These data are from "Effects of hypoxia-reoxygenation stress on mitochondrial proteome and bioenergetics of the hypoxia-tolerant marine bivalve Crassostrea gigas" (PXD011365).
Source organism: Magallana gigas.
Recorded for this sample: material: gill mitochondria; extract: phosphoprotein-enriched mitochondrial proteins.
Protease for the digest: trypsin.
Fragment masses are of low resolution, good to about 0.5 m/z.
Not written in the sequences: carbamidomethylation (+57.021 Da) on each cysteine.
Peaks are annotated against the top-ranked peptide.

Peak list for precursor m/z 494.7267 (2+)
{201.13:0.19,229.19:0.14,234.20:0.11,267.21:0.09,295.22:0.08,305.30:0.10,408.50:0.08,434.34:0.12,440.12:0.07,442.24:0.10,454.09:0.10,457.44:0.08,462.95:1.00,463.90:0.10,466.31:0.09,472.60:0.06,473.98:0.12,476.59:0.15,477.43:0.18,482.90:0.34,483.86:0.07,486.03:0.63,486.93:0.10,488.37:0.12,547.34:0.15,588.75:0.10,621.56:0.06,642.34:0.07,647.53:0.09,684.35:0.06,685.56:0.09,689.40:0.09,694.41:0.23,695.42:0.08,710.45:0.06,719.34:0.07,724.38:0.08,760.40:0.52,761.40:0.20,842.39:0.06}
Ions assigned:
- 486.03: precursor-H2O++
- 694.41: y6
- 547.34: y5
- 434.34: y4
- 234.20: y2
- 442.24: b3
- 305.30: y3
- 267.21: a2
- 295.22: b2
- 695.42: y6 iso1
- 684.35: b5
- 842.39: b7
Proposed sequence: M(ox)FM(ox)IEASK
Reliability: 99%
Other contenders: n/a
Modifications: oxidation on M1 and oxidation on M3
Monoisotopic mass: 987.4405 Da
Explained intensity: 29%
Backbone bonds with an ion: 6 of 7
Measured neutral mass: 987.439 Da
Residues whose order the peaks leave open: M1-F2